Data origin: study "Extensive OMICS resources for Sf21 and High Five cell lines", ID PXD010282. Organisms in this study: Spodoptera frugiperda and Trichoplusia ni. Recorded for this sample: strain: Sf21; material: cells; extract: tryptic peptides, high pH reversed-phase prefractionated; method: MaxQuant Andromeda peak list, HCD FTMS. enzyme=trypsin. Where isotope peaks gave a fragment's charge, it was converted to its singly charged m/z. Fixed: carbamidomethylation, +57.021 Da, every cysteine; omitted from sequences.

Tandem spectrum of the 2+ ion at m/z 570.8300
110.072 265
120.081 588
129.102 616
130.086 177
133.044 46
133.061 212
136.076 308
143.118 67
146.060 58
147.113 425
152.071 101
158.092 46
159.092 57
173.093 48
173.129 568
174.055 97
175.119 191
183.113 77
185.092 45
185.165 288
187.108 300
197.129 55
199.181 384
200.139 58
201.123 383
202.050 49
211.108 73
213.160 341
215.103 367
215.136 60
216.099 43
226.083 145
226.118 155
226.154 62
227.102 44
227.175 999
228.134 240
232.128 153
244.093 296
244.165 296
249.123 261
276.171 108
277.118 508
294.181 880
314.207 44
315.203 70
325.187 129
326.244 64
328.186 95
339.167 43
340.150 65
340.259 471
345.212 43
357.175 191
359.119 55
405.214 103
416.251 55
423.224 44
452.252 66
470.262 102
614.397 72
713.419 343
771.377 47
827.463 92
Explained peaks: 129.102 is y1-H2O, 130.086 is y1-NH3, 147.113 is y1, 173.129 is a2, 183.113 is b2-H2O, 201.123 is b2, 226.154 is y2-H2O, 244.165 is y2, 314.207 is b3, 315.203 is y3, 416.251 is y4, 713.419 is y7, 827.463 is y8
ID: SLLNPSLTAPK
Confidence: 90%
Mass error: -8.4 ppm
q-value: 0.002
Observed mass: 1139.645 Da
Order taken from the database: S1-L2, P5-L7